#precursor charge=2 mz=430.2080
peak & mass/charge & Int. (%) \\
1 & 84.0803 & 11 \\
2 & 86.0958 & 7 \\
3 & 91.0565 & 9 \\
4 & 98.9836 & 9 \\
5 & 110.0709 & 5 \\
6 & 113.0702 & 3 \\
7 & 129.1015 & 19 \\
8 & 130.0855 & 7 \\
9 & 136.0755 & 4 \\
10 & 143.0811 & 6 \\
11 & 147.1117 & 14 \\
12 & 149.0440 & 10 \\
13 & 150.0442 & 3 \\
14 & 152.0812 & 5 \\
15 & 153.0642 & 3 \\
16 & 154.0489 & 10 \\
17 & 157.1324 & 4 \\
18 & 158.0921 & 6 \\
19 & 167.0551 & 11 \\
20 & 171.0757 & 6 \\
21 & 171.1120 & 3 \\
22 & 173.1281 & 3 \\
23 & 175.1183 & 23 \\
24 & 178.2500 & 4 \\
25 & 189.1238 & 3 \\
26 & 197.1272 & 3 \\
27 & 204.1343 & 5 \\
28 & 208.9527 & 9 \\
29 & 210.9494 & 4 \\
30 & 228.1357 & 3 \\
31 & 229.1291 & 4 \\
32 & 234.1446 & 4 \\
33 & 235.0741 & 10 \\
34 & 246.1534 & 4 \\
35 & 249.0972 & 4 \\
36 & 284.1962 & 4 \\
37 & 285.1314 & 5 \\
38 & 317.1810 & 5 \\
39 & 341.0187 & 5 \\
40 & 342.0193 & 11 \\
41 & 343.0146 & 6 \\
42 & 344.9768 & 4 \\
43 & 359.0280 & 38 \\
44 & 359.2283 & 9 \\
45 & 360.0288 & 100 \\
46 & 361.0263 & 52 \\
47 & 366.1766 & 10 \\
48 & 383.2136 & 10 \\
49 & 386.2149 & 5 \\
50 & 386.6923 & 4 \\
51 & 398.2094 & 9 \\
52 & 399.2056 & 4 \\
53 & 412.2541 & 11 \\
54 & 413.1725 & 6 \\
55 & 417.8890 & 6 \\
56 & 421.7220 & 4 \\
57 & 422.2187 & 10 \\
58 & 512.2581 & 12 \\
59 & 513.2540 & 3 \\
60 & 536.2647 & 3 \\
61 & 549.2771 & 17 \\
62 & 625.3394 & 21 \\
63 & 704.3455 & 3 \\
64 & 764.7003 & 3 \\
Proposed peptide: SM[Oxidation]IEHAR, 0.99
Formula: C34H58N12O12S
Precursor error: -0.4 ppm
Observed mass: 858.401 Da
Residues the ladder does not order: none
What each peak is:
m/z 175.1183: y1+
m/z 246.1534: y2+
m/z 383.2136: y3+
m/z 512.2581: y4+
m/z 625.3394: y5+
m/z 386.6923: y6++
m/z 235.0741: b2+
m/z 158.0921: y1-NH3+
m/z 229.1291: y2-NH3+
m/z 171.0757: b2-CH4SO+
m/z 398.2094: prec-CH4SO++
m/z 86.0958: imm(L/I)
m/z 110.0709: imm(H)

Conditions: Sample conditions: organism: Saccharomyces cerevisiae. Protein cleavage by trypsin. Fragmentation was done with HCD.